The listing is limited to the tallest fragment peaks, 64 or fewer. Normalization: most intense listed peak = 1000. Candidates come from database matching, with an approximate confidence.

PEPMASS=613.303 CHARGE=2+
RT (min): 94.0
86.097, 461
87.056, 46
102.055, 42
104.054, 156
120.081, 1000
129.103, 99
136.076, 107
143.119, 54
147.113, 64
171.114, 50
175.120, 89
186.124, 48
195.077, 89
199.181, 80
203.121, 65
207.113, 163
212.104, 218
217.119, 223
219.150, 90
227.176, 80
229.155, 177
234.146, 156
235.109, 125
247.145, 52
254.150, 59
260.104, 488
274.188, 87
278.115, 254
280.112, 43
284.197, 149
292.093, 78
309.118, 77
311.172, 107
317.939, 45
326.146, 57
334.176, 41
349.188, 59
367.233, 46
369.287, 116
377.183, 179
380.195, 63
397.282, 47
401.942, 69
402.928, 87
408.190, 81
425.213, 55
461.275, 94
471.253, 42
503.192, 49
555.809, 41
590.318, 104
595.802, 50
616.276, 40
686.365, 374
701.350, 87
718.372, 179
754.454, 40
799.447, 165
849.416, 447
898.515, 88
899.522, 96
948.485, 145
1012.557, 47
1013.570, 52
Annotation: y1 147.113, y2 234.146, y4 461.275, y5 590.318, y6 718.372, y7 849.416, y7^2 425.213, y8 948.485, b2 278.115, b3 377.183, y1-H2O 129.103, y2-NH3 217.119, y6-NH3 701.350, b2-H2O 260.104, a3 349.188, int(FV-CO) 219.150, int(FV) 247.145, int(MQEN) 503.192, Imm-L/I 86.097, Imm-N 87.056, Imm-E 102.055, Imm-M 104.054, Imm-F 120.081
Interpretation: [Carbamyl]-SFVMQENISK
Match confidence: probable
Lower-ranked matches: -
Mods: carbamylation on the N-terminus; Elemental formula: C52H84N14O18S; Bond coverage: 7 of 9; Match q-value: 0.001; Organism: Nematostella vectensis; Observed mass: 1224.591 Da

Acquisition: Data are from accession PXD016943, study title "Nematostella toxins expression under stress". The sample was prepared from Nematostella vectensis. Sample conditions: material: whole polyps (3 females pooled); strain: North Carolina population; treatment: control (20 °C, normal conditions). Protease for the digest: trypsin. Which instrument and fragmentation? Q Exactive and HCD.